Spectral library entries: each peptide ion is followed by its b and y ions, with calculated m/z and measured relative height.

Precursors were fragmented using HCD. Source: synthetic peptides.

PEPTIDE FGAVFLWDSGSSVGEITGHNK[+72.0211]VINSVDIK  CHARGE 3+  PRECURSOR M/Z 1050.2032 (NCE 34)
276.134 | 1000 [b3+]; 205.097 | 658 [b2+];
260.197 | 433 [y2+]; 147.113 | 279 [y1+];
375.203 | 235 [b4+]; 675.367 | 226 [y6+];
788.451 | 176 [y7+]; 375.224 | 166 [y3+];
1496.807 | 161 [y13+]; 1201.679 | 154 [y10+];
1395.759 | 149 [y12+]; 1795.955 | 131 [y16+];
561.324 | 102 [y5+]; 898.481 | 96 [y16++];
887.520 | 89 [y8+]; 1164.588 | 85 [y22++];
474.292 | 76 [y4+]; 1237.621 | 69 [b23++];
991.531 | 68 [y18++]; 1107.074 | 68 [y21++];
1609.891 | 61 [y14+]; 1257.627 | 60 [y23++];
1338.738 | 55 [y11+]; 522.271 | 55 [b5+];
635.355 | 44 [b6+]; 805.449 | 44 [y14++]

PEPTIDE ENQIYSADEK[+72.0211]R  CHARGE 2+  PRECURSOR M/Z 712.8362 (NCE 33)
940.437 | 1000 [y7+]; 777.374 | 490 [y6+];
1053.521 | 284 [y8+]; 372.151 | 236 [b3+];
690.342 | 169 [y5+]; 504.278 | 135 [y3+];
375.235 | 100 [y2+]; 619.305 | 95 [y4+];
175.119 | 93 [y1+]; 244.093 | 65 [b2+];
1181.580 | 50 [y9+]; 485.235 | 33 [b4+];
648.299 | 9 [b5+]; 648.315 | 9 [y10++]

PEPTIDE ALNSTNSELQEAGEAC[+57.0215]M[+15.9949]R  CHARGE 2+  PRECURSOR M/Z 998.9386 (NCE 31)
175.119 | 1000 [y1+]; 185.128 | 755 [b2+];
739.286 | 627 [y6+]; 930.453 | 589 [b9+];
299.171 | 453 [b3+]; 1187.554 | 184 [b11+];
810.323 | 142 [y7+]; 386.203 | 110 [b4+];
817.369 | 105 [b8+]; 1180.509 | 44 [y10+];
682.265 | 30 [y5+]; 849.857 | 24 [y15++];
698.795 | 22 [y12++]

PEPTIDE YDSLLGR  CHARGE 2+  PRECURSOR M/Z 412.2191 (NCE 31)
545.341 | 1000 [y5+]; 660.367 | 645 [y6+];
345.224 | 347 [y3+]; 279.098 | 300 [b2+];
232.140 | 179 [y2+]; 458.309 | 156 [y4+];
175.119 | 106 [y1+]; 366.130 | 85 [b3+];
479.214 | 13 [b4+]; 229.658 | 6 [y4++];
273.174 | 3 [y5++]; 592.298 | 1 [b5+];
649.319 | 1 [b6+]

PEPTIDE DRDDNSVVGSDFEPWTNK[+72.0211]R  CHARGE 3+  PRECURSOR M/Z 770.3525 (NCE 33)
873.458 | 1000 [y6+]; 1160.481 | 324 [b11+];
437.233 | 298 [y6++]; 802.333 | 298 [b7+];
590.326 | 254 [y4+]; 175.119 | 210 [y1+];
901.401 | 202 [b8+]; 776.405 | 195 [y5+];
1436.592 | 147 [b13+]; 1002.500 | 145 [y7+];
703.264 | 122 [b6+]; 958.422 | 75 [b9+];
489.278 | 74 [y3+]; 1307.550 | 59 [b12+];
375.235 | 54 [y2+]; 502.189 | 49 [b4+];
1045.454 | 48 [b10+]; 1149.569 | 46 [y8+];
616.232 | 30 [b5+]

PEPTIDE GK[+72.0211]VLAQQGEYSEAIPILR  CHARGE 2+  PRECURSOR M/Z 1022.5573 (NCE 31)
498.340 | 1000 [y4+]; 822.417 | 761 [b15++];
258.145 | 559 [b2+]; 357.213 | 514 [b3+];
470.297 | 322 [b4+]; 1247.663 | 317 [y11+];
1503.780 | 213 [y13+]; 1574.817 | 183 [y14+];
611.424 | 167 [y5+]; 541.334 | 141 [b5+];
898.536 | 133 [y8+]; 175.119 | 121 [y1+];
1061.599 | 112 [y9+]; 669.393 | 111 [b6+];
1375.722 | 106 [y12+]; 682.461 | 97 [y6+];
1433.691 | 70 [b13+]; 811.504 | 65 [y7+];
288.203 | 58 [y2+]; 1190.642 | 43 [y10+];
983.516 | 34 [b9+]; 797.452 | 33 [b7+];
935.501 | 28 [b17++]; 688.364 | 24 [y12++];
1687.901 | 17 [y15+]; 1786.970 | 14 [y16+];
1146.579 | 7 [b10+]

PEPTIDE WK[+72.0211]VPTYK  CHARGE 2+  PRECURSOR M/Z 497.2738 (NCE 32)
508.277 | 1000 [y4+]; 607.345 | 778 [y5+];
387.203 | 441 [b2+]; 807.461 | 363 [y6+];
147.113 | 342 [y1+]; 310.176 | 299 [y2+];
486.271 | 192 [b3+]; 411.224 | 107 [y3+];
292.166 | 45 [b4++]; 684.372 | 28 [b5+];
583.324 | 26 [b4+]; 847.435 | 23 [b6+];
304.176 | 12 [y5++]; 404.234 | 12 [y6++]

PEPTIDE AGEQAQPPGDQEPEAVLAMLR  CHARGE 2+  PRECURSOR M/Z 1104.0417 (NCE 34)
1622.821 | 1000 [y15+]; 811.914 | 745 [y15++];
999.566 | 654 [y9+]; 1525.768 | 301 [y14+];
1256.667 | 296 [y11+]; 258.108 | 279 [b3+];
175.119 | 215 [y1+]; 386.167 | 210 [b4+];
1428.715 | 199 [y13+]; 457.204 | 177 [b5+];
773.470 | 143 [y7+]; 603.365 | 135 [y5+];
763.388 | 131 [y14++]; 1128.608 | 104 [y10+];
129.066 | 81 [b2+]; 490.281 | 67 [y4+];
585.263 | 66 [b6+]; 288.203 | 54 [y2+];
1371.694 | 52 [y12+]; 419.243 | 43 [y3+];
702.433 | 37 [y6+]

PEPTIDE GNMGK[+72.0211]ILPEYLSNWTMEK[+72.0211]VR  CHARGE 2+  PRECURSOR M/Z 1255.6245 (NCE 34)
1724.831 | 1000 [y13+]; 175.119 | 211 [y1+];
1222.589 | 190 [y9+]; 1837.915 | 181 [y14+];
560.250 | 123 [b5+]; 1335.673 | 114 [y10+];
673.334 | 95 [b6+]; 1021.514 | 92 [y7+];
474.303 | 77 [y3+]; 1498.736 | 71 [y11+];
835.434 | 70 [y6+]; 274.187 | 69 [y2+];
360.134 | 49 [b4+]; 303.112 | 43 [b3+]

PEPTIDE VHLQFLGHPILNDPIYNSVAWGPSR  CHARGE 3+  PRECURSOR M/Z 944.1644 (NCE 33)
237.135 | 1000 [b2+]; 1461.712 | 968 [y13+];
1346.685 | 887 [y12+]; 1136.548 | 626 [y10+];
175.119 | 473 [y1+]; 350.219 | 438 [b3+];
973.485 | 407 [y9+]; 673.342 | 307 [y6+];
859.442 | 295 [y8+]; 416.225 | 270 [y4+];
742.904 | 263 [b13++]; 932.510 | 246 [b8+];
466.759 | 216 [b8++]; 602.305 | 200 [y5+];
1898.976 | 188 [y17+]; 1688.839 | 156 [y15+];
1484.801 | 152 [b13+]; 772.410 | 150 [y7+];
1575.755 | 146 [y14+]; 1249.632 | 135 [y11+];
795.451 | 128 [b7+]; 738.430 | 117 [b6+];
791.430 | 100 [b14++]; 625.346 | 90 [b5+];
478.277 | 83 [b4+]; 571.827 | 62 [b10++];
1018.521 | 58 [y18++]; 359.204 | 43 [y3+]

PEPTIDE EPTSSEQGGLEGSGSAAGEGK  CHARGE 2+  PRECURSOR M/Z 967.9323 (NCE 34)
820.380 | 1000 [y10+]; 1176.549 | 969 [y14+];
949.422 | 732 [y11+]; 390.198 | 697 [y4+];
461.235 | 541 [y5+]; 204.134 | 455 [y2+];
1119.528 | 376 [y13+]; 676.326 | 310 [y8+];
532.273 | 299 [y6+]; 1062.506 | 236 [y12+];
1304.608 | 231 [y15+]; 763.358 | 208 [y9+];
1520.682 | 187 [y17+]; 619.305 | 166 [y7+];
1433.650 | 154 [y16+]; 333.177 | 132 [y3+];
502.214 | 123 [b5+]; 1607.714 | 101 [y18+];
147.113 | 98 [y1+]; 1708.762 | 91 [y19+];
227.103 | 74 [b2+]; 759.316 | 69 [b7+];
631.257 | 47 [b6+]; 415.182 | 46 [b4+]

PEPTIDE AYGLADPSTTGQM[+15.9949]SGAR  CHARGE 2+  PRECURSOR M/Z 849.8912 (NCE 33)
1108.505 | 1000 [y11+]; 292.129 | 630 [b3+];
235.108 | 246 [b2+]; 1223.532 | 239 [y12+];
1294.569 | 192 [y13+]; 554.756 | 142 [y11++];
1011.452 | 126 [y10+]; 823.373 | 123 [y8+];
722.325 | 111 [y7+]; 924.420 | 108 [y9+];
405.213 | 103 [b4+]; 175.119 | 61 [y1+];
390.210 | 50 [y4+]; 303.178 | 45 [y3+];
591.277 | 39 [b6+]; 537.245 | 39 [y5+];
476.250 | 34 [b5+]; 1464.675 | 32 [y15+];
665.304 | 27 [y6+]; 612.270 | 16 [y12++]

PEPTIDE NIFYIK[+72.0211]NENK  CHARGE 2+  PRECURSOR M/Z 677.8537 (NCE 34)
1127.573 | 1000 [y8+]; 228.134 | 890 [b2+];
704.357 | 809 [y5+]; 817.441 | 731 [y6+];
980.505 | 675 [y7+]; 147.113 | 654 [y1+];
504.241 | 529 [y4+]; 375.203 | 418 [b3+];
261.156 | 253 [y2+]; 390.198 | 107 [y3+]